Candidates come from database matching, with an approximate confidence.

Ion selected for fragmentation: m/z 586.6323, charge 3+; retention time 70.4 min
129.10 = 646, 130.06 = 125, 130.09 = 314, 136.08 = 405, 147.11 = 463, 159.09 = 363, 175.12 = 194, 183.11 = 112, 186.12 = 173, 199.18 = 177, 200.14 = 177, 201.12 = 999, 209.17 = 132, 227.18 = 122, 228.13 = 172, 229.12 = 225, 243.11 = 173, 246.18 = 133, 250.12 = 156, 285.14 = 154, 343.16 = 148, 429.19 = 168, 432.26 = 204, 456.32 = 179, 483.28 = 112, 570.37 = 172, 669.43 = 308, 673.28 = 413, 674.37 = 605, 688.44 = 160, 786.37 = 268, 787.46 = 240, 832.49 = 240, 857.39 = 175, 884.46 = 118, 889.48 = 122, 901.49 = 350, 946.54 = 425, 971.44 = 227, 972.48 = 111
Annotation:
- y1 +K, 147.11
- y2 +V, 246.18
- y3 +W, 432.26
- y5 +NQ, 674.37
- y7 +NI, 901.49
- b2 +GK, 186.12
- b6, 673.28
- b7 +L, 786.37
- b8 +A, 857.39
- b9 +N, 971.44
- y1-H2O, 129.10
- y1-NH3, 130.09
- y7-NH3, 884.46
- internal NQW, 429.19
- imm W, 159.09
Top candidate: GKQEDDLANINQWVK 99%
Modified residues: none | Mass error: +0.4 ppm | Intensity explained: 45% | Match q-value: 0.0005 | Observed mass: 1756.875 Da | Residues the ladder does not order: G1-K2, Q3-D6, N11-Q12

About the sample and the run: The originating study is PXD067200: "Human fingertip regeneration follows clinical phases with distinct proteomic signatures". Sample origin: Homo sapiens. Sample details: material: wound fluid; clinical group: fingertip amputation wound; treatment: silicone finger cap. Enzyme: trypsin. MS instrument: Q Exactive HF.